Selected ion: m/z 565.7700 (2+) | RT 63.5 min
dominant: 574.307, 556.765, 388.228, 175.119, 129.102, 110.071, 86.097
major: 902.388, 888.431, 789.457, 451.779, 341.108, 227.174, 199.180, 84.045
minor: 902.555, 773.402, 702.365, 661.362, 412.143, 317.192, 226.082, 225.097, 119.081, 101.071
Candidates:
1. QNDAQWAAAR (prob. 99%)
Modified residues: none
Theoretical neutral mass: 1129.5265 Da
Bonds covered: 7 of 9
Protein match: Uncharacterized protein (PP_0509, Q88QI3)
Location: 49-58
Protein's organism: Pseudomonas putida
Measured neutral mass: 1129.525 Da
Residues whose order the peaks leave open: Q1-N2
What each peak is: imm Q-NH3 = 84.045 | a1 = 101.071 | y1 = 175.119 | b2-H2O = 225.097 | b2-NH3 = 226.082 | y3 = 317.192 | b3-NH3 = 341.108 | y4 = 388.228 | b4-NH3 = 412.143 | precursor-H2O++ = 556.765 | y5 = 574.307 | y6 = 702.365 | y7 = 773.402 | y8 = 888.431

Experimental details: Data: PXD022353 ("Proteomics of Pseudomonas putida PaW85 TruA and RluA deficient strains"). The material is from Pseudomonas putida KT2440. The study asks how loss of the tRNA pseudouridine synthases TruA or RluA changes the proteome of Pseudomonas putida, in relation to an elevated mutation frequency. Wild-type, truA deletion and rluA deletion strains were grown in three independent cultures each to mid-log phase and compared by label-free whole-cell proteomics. Recorded for this sample: strain: PaW85 (KT2440 isogenic); material: whole cells; genotype: wild type; medium: M9 glucose + casamino acids; time: mid-log phase. The protease used was trypsin. Instrument for these spectra: LTQ Orbitrap XL.